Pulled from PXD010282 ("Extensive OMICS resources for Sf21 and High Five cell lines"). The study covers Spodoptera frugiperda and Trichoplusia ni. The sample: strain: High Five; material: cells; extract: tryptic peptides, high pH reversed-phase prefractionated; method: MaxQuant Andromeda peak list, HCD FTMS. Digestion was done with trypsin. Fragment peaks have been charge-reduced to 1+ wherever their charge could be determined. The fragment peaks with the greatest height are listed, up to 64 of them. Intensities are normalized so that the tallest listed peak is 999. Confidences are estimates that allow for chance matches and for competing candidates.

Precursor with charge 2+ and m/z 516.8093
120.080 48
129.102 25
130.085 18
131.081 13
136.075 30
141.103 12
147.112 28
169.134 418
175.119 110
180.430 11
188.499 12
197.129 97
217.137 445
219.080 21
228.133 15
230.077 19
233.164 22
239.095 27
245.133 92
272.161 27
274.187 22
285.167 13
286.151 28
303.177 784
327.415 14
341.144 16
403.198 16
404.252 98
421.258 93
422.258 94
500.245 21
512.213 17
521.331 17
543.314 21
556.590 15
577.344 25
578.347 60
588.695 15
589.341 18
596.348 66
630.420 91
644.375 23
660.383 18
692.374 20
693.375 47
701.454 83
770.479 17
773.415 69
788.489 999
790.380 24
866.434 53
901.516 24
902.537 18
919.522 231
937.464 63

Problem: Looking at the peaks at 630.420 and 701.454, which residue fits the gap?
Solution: The two peaks differ by 71.034; this matches alanine (A), residue mass 71.037.

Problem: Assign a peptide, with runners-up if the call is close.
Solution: LMSAILTGVK [almost certain]

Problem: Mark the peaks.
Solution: y8 (788.489); a2 (217.137); y9 (919.522); y4 (404.252); b2 (245.133); y6 (630.420); y7 (701.454); y1 (147.112); internal SAI (272.161); y1-H2O (129.102); y9-H2O (901.516); internal MS (219.080); y1-NH3 (130.085); y8-H2O (770.479); b4 (403.198)

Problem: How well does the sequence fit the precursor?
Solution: Theory gives m/z 516.8097; the error is then -0.8 ppm.

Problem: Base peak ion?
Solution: m/z 788.489 is y8: the last 8 residues (SAILTGVK), charge 1+.